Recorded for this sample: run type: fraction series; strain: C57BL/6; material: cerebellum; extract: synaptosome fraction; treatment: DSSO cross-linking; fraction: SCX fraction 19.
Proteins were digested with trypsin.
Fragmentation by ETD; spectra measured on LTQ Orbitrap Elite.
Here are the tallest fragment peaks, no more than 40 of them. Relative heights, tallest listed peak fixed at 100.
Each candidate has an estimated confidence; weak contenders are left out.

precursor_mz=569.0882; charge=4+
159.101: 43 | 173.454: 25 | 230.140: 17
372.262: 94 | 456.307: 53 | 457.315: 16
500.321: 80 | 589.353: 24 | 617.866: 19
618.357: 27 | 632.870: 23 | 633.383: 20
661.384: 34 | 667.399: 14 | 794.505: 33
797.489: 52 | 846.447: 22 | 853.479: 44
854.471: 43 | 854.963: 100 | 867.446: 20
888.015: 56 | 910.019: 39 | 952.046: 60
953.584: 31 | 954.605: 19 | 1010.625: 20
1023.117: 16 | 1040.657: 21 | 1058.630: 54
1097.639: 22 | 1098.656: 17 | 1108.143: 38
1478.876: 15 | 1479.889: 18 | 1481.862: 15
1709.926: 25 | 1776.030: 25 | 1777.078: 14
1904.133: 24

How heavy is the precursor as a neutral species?
Neutral mass = 4 × (m/z − 1.00728) = 2272.324 Da.

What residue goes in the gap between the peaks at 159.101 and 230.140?
The observed gap, 71.039, agrees with the residue mass of alanine (A), 71.037.

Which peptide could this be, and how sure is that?
LLQQLPSRGSHVFQPLLIAR
ID confidence: firm, 99%
Not ruled out: n/a

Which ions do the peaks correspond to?
- 372.26: c3
- 500.32: c4
- 952.05: z17 2+
- 888.02: z16 2+
- 1058.63: c19 2+
- 456.31: z4
- 797.49: c7
- 853.48: c15 2+
- 159.10: z1
- 910.02: c16 2+
- 661.38: z12 2+
- 794.51: z7
- 953.58: c8
- 1776.03: z16+H
- 589.35: z10 2+
- 632.87: z11 2+
- 1097.64: c10
- 1040.66: z9
- 1010.63: c9
- 617.87: c11 2+
- 230.14: z2
- 457.32: z4+H
- 1023.12: c18 2+
- 667.40: c12 2+

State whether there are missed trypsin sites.
Missed cleavage count: 1; located after R8.

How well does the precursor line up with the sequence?
The expected m/z is 569.0865, making the error +3.0 ppm.

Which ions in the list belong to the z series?
z1, z2, z4, z7, z9, z10, z11, z12, z16 and z17.

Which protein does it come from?
Leucine-rich repeat LGI family member 4 (Lgi4, Q8K1S1), residues 444 to 463.